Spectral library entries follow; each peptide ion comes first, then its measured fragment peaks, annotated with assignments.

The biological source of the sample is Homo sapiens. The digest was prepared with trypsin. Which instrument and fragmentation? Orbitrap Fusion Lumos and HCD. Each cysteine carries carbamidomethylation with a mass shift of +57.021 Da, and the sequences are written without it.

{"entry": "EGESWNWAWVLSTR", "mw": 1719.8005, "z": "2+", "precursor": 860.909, "MZ": [143.118, 147.113, 159.092, 169.061, 169.134, 171.113, 175.119, 178.218, 187.071, 187.108, 197.129, 199.071, 215.103, 217.082, 217.134, 226.119, 246.125, 267.150, 268.166, 270.109, 274.118, 276.165, 286.141, 298.104, 301.130, 316.116, 324.156, 325.189, 357.213, 362.172, 363.197, 366.182, 367.127, 385.138, 385.209, 388.187, 395.194, 433.210, 457.173, 459.258, 476.283, 487.257, 501.770, 504.282, 523.255, 527.267, 532.277, 543.221, 544.211, 548.260, 553.206, 561.233, 562.261, 571.216, 575.352, 580.278, 604.331, 634.326, 637.298, 640.351, 668.235, 679.349, 685.262, 686.247, 735.366, 752.323, 761.432, 806.409, 832.469, 843.392, 852.404, 852.895, 854.339, 871.363, 872.350, 899.391, 902.439, 905.480, 921.513, 925.354, 942.430, 943.378, 950.961, 1002.528, 1018.547, 1034.596, 1037.475, 1095.519, 1115.566, 1132.589, 1149.585, 1166.555, 1167.548, 1264.626, 1279.675, 1282.747, 1301.642, 1318.665, 1378.665, 1405.698], "y": [60, 69, 188, 97, 106, 66, 107, 69, 63, 66, 61, 54, 57, 47, 42, 95, 61, 48, 81, 44, 73, 86, 261, 107, 79, 85, 74, 71, 105, 127, 396, 44, 54, 124, 123, 45, 77, 153, 48, 107, 512, 75, 98, 49, 107, 61, 105, 77, 42, 40, 94, 50, 42, 80, 403, 116, 87, 41, 56, 45, 54, 61, 72, 60, 91, 435, 727, 219, 998, 123, 54, 43, 50, 134, 71, 133, 55, 91, 57, 61, 78, 57, 472, 528, 786, 47, 50, 72, 102, 999, 127, 66, 78, 45, 46, 44, 47, 335, 63, 234], "ion": ["", "", "imm(W)", "b2-H2O", "", "", "y1", "", "b2", "", "", "int. ES-H2O", "", "int. ES", "", "", "int. SW-CO", "", "", "", "int. SW", "y2", "", "b3-H2O", "int. WN", "b3", "", "", "", "", "y3", "", "", "b4-H2O", "", "", "", "", "", "y4-NH3", "y4", "", "", "", "", "", "", "", "", "", "", "", "", "b5-H2O", "y5", "", "", "", "", "", "", "", "b6-H2O", "b6-NH3", "", "", "y6", "", "y7", "", "prec-NH3(2+)", "", "", "", "", "", "", "", "", "", "", "", "", "", "y8", "", "", "", "y9-NH3", "y9", "", "", "", "", "", "", "y10-NH3", "y10", "", "y11"]}
Confidence in the match: 99%

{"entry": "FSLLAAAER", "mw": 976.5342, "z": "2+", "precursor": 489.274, "MZ": [101.071, 102.055, 110.071, 120.081, 129.103, 130.086, 136.076, 143.118, 145.061, 147.113, 155.118, 157.134, 159.092, 159.113, 162.092, 173.129, 175.119, 178.197, 182.129, 183.113, 183.150, 185.129, 185.165, 197.129, 199.181, 201.124, 207.113, 209.104, 210.124, 211.145, 214.083, 215.139, 217.098, 217.135, 221.129, 226.119, 227.176, 230.151, 233.165, 235.108, 244.130, 258.146, 260.198, 261.160, 275.172, 288.136, 304.164, 314.209, 330.181, 333.193, 342.177, 348.193, 358.177, 359.205, 364.187, 375.201, 381.189, 389.236, 400.986, 407.233, 422.241, 434.241, 446.237, 471.284, 480.264, 494.274, 502.319, 505.279, 506.277, 516.311, 517.275, 520.318, 526.309, 535.322, 544.790, 569.406, 619.359, 620.362, 623.318, 624.347, 629.396, 630.359, 633.402, 685.935, 693.361, 720.393, 732.442, 733.443, 743.443, 746.483, 751.400, 752.412, 766.429, 767.437, 792.371, 812.454, 830.474, 832.505, 864.477, 865.496], "y": [47, 64, 104, 809, 160, 99, 180, 55, 41, 206, 44, 39, 117, 77, 57, 121, 335, 54, 91, 63, 56, 67, 46, 54, 684, 139, 261, 35, 41, 49, 52, 44, 120, 44, 40, 233, 221, 59, 71, 220, 74, 83, 49, 35, 65, 45, 39, 40, 345, 67, 50, 67, 50, 100, 52, 91, 49, 43, 46, 50, 81, 36, 325, 62, 81, 60, 58, 81, 299, 156, 999, 115, 41, 49, 55, 46, 197, 340, 39, 35, 75, 831, 168, 46, 52, 50, 74, 280, 455, 35, 374, 385, 53, 54, 84, 35, 352, 39, 86, 116], "ion": ["", "imm(E)", "", "imm(F)", "", "", "", "", "", "", "", "int. LA-CO", "", "", "", "int. SL-CO", "y1", "", "", "int. SL-H2O", "", "int. LA", "", "", "int. LL-CO", "int. SL", "a2", "", "", "", "", "", "b2-H2O", "", "", "", "int. LL", "", "", "b2", "", "", "", "", "", "", "y2", "int. SLL", "b3-H2O", "", "", "b3", "y3-NH3", "", "", "y3", "", "", "", "", "", "", "y4", "", "", "", "", "", "", "", "y5", "", "", "", "", "", "", "", "", "", "", "y6", "", "", "", "", "", "", "y7", "", "", "", "", "", "", "", "y8", "", "", ""]}
Confidence in the match: 99%